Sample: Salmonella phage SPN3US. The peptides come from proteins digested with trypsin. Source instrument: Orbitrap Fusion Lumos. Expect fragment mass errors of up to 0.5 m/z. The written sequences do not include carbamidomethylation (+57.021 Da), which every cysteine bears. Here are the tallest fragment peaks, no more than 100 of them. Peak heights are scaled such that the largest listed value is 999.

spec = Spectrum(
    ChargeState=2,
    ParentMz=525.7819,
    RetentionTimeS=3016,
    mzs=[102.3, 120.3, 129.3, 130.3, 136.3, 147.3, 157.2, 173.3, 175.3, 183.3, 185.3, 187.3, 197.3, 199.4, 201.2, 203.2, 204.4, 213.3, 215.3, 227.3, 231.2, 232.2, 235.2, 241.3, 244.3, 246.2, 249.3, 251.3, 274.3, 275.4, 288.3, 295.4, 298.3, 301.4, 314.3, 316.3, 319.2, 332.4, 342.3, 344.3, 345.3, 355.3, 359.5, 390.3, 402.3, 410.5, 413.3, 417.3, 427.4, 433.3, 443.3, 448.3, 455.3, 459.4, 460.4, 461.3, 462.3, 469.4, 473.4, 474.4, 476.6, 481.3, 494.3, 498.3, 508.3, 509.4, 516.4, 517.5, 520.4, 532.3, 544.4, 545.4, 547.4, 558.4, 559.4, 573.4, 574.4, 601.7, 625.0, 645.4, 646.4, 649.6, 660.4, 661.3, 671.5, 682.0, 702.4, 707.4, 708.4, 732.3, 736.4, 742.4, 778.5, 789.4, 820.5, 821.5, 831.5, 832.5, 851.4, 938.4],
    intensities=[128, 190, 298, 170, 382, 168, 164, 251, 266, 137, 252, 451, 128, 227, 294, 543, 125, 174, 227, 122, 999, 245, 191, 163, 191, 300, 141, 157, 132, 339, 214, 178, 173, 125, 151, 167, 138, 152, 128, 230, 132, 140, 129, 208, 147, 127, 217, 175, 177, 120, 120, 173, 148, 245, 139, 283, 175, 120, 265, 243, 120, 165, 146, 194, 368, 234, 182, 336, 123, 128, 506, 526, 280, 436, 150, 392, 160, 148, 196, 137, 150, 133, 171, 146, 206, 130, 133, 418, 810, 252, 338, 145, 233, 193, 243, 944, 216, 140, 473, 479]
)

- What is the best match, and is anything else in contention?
  TELYAALNR
How sure: very strong
Lower-ranked matches: none

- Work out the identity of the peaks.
  136.3 Y immonium | 157.2 y1-H2O | 175.3 y1 | 203.2 a2 | 231.2 b2 | 316.3 a3 | 344.3 b3 | 402.3 y3 | 473.4 y4 | 544.4 y5 | 707.4 y6 | 820.5 y7

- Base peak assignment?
  m/z 231.2 represents b2, namely the first 2 residues (TE), charge 1+.

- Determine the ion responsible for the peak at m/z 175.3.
  At m/z 175.3: y1, corresponding to the last residue (R), charge 1+.

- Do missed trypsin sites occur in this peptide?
  Missed sites: 0.